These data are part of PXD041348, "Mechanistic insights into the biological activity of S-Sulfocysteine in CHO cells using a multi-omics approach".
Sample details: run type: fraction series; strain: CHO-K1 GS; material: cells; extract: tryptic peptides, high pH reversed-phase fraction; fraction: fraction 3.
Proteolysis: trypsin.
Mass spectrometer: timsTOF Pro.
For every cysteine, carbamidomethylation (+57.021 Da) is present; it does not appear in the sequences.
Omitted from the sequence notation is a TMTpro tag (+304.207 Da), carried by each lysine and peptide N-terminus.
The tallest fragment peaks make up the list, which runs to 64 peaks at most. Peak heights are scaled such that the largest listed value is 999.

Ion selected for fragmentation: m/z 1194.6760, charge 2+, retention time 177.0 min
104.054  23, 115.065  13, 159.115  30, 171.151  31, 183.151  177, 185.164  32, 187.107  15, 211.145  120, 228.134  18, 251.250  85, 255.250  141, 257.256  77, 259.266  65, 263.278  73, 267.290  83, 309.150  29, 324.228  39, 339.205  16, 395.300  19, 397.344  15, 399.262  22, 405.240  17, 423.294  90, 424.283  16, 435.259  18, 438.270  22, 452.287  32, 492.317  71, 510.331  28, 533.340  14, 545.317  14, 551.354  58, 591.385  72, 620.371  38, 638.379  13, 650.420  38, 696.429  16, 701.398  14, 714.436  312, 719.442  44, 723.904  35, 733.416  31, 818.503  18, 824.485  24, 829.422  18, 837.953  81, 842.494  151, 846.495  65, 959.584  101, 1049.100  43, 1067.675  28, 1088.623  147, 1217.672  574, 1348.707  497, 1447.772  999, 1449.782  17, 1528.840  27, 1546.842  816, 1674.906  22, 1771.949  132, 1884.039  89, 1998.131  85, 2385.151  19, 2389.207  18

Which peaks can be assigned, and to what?
104.054 = Imm-M; 187.107 = y2-H2O; 211.145 = int(PL); 228.134 = int(NI); 324.228 = int(PLL); 399.262 = int(LVSV); 423.294 = int(PLLV); 438.270 = int(VQPL); 452.287 = int(QPLL); 510.331 = int(PLLVS); 696.429 = y7-H2O; 714.436 = y7; 733.416 = b5; 818.503 = a6; 824.485 = y8-H2O; 842.494 = y8; 846.495 = b6; 959.584 = b7; 1088.623 = b8; 1217.672 = b9; 1348.707 = b10; 1447.772 = b11; 1528.840 = b12-H2O; 1546.842 = b12; 1674.906 = b13; 1771.949 = b14; 1998.131 = b16

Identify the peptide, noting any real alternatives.
GGISNILEEMVVQPLLVSVS [confident, 99%]

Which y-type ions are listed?
y7 and y8.

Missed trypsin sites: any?
Zero.

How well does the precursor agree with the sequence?
The expected m/z is 1194.6726, making the error +2.8 ppm.